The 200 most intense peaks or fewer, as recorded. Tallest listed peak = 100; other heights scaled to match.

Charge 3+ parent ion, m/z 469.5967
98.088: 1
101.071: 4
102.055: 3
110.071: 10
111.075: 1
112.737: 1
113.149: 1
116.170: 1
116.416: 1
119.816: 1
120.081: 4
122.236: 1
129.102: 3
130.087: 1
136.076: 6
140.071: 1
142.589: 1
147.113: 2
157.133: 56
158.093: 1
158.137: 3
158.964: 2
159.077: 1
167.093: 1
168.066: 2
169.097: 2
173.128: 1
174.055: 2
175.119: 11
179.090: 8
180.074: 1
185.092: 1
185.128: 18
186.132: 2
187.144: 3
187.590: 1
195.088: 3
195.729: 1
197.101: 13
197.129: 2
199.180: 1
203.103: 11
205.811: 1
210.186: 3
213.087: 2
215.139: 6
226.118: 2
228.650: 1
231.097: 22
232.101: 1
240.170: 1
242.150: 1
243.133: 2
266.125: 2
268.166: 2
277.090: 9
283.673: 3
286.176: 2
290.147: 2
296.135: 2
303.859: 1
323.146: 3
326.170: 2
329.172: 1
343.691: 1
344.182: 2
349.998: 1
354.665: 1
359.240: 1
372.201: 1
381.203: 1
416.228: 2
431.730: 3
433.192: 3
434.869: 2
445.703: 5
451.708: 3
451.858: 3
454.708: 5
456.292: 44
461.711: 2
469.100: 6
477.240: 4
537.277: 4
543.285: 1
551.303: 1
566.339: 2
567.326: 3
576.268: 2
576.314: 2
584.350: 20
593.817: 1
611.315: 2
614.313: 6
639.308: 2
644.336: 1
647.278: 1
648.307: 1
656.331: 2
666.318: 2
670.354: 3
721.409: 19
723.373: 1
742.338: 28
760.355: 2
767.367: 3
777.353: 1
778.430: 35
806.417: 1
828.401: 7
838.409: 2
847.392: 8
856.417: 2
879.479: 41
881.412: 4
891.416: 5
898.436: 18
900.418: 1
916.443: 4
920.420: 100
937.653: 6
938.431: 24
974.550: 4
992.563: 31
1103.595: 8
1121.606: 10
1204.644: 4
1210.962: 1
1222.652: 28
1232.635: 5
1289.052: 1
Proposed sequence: ALTELTGHQPAIR (high)
Mods: none | Theoretical neutral mass: 1405.7678 Da | From protein: Large ribosomal subunit protein uL5 (rpl5p, A0A060HM94) | Taxon: Nitrososphaera viennensis
Assigned peaks: Q immonium at 101.071, E immonium at 102.055, H immonium at 110.071, H immonium iso1 at 111.075, a2 at 157.133, y1-17 at 158.093, a2 iso1 at 158.137, internal-TG at 159.077, internal-GH-28 at 167.093, internal-PA at 169.097, y1 at 175.119, b2 at 185.128, b2 iso1 at 186.132, internal-LT-28 at 187.144, internal-GH at 195.088, internal-LT-18 at 197.129, internal-TE-28 at 203.103, internal-TE-18 at 213.087, internal-LT at 215.139, internal-QP at 226.118, y4^2 at 228.650, internal-TE at 231.097, internal-TE iso1 at 232.101, internal-EL at 243.133, internal-HQ at 266.125, b3-18 at 268.166, b3 at 286.176, internal-TGH at 296.135, internal-GHQ at 323.146, internal-LTE-18 at 326.170, internal-LTE at 344.182, y3 at 359.240, y7-17^2 at 381.203, y8-17^2 at 431.730, y4 at 456.292, y5-17 at 567.326, y5 at 584.350, y6 at 721.409, y7 at 778.430, y8 at 879.479, y9-18 at 974.550, y9 at 992.563, y10-18 at 1103.595, y10 at 1121.606, y11-18 at 1204.644, y11 at 1222.652

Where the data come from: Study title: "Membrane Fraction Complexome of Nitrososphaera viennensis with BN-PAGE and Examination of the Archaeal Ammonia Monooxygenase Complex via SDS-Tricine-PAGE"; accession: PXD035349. Material from Nitrososphaera viennensis EN76 was analysed. The digesting enzyme was trypsin. Instrument of acquisition: Q Exactive HF. Peaks come from MaxQuant's processed lists, in which most multiply charged fragments are given as 1+.